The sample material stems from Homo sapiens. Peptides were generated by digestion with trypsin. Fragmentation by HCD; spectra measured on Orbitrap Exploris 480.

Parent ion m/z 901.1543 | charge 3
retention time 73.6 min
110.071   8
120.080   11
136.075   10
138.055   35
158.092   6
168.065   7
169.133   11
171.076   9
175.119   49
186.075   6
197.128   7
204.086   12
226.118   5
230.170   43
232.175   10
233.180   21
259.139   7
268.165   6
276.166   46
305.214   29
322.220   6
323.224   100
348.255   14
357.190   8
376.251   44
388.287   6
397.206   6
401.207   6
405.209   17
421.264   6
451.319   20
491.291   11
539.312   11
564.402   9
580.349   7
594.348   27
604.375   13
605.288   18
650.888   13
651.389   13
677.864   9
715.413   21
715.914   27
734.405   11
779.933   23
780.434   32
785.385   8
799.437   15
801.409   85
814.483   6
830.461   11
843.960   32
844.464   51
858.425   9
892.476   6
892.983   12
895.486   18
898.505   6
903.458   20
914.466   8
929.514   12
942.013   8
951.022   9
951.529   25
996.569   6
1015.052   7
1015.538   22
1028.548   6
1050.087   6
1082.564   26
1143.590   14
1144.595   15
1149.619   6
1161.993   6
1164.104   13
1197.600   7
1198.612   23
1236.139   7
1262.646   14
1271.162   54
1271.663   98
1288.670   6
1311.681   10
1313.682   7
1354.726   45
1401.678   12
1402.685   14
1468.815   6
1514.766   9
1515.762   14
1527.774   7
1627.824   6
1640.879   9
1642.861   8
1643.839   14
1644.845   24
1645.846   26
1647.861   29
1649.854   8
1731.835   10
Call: [+304.2071]-AYK[+304.2071]SELEEQLTPVAEETR (99%)
Chemical formula: C106[13C]14H195N25[15N]4O40
Precursor error: -2.1 ppm
Measured neutral mass: 2700.441 Da
Interpreted peaks: 136.075 = imm Y | 158.092 = y(1)-NH3 | 175.119 = y(1) | 259.139 = y(2)-NH3 | 268.165 = int(PVA) | 276.166 = y(2) | 305.214 = whole tag | 348.255 = a(1) | 376.251 = b(1) | 397.206 = int(PVAE) | 401.207 = y(7)++ | 405.209 = y(3) | 539.312 = b(2) | 594.348 = b(5)++ | 605.288 = y(5) | 650.888 = b(6)++ | 651.389 = b(6)++ isotope | 715.413 = b(7)++ | 715.914 = b(7)++ isotope | 779.933 = b(8)++ | 780.434 = b(8)++ isotope | 801.409 = y(7) | 843.960 = b(9)++ | 844.464 = b(9)++ isotope | 895.486 = p-NH3+++ | 942.013 = b(11)-H2O++ | 951.022 = b(11)++ | 1015.538 = y(9) | 1143.590 = y(10) | 1144.595 = y(10) isotope | 1401.678 = y(12) | 1402.685 = y(12) isotope | 1514.766 = y(13) | 1515.762 = y(13) isotope